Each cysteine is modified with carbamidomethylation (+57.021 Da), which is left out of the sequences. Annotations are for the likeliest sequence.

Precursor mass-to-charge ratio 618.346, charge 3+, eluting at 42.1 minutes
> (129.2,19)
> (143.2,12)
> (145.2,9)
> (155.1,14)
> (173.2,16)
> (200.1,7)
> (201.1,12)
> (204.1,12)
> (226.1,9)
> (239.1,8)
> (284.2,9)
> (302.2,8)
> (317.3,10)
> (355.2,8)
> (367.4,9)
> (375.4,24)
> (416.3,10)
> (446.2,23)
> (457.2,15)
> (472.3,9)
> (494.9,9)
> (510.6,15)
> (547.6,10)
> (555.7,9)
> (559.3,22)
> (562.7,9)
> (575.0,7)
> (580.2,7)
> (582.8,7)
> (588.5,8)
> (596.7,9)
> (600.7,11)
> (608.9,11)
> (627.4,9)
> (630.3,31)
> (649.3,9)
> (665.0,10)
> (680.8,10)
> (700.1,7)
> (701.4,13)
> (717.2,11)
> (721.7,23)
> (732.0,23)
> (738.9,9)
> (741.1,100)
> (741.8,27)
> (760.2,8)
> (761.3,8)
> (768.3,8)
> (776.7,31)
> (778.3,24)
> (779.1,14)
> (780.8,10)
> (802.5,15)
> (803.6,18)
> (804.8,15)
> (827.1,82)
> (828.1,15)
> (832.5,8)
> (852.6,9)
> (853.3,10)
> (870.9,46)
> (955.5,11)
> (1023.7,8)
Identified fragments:
- y15++, 741.1
- y17++, 827.1
- y18++, 870.9
- y6+, 630.3
- y16++, 776.7
- y4+, 446.2
- y5+, 559.3
- a2+, 173.2
- y8+, 802.5
- y7+, 701.4
- b2+, 201.1
- y10-NH3+, 955.5
- b3-H2O+, 284.2
- b3+, 302.2
- b4-H2O+, 355.2
Candidate peptides:
* ISTAPTRGPAVTAAIAAER | high, 99%
PTMs: none; Chemical formula: C79H137N25O26; Theoretical neutral mass: 1852.0167 Da; Explained intensity: 43%; Neutral mass: 1852.016 Da

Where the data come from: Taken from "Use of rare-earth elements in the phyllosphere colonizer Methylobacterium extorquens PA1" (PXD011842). In terms of species, the sample is from Methylorubrum extorquens PA1. The sample: strain: PA1; material: bacterial cells. Digestion enzyme: trypsin. MS instrument: Orbitrap Fusion | fragmentation: HCD. Fragment tolerance: 0.5 m/z.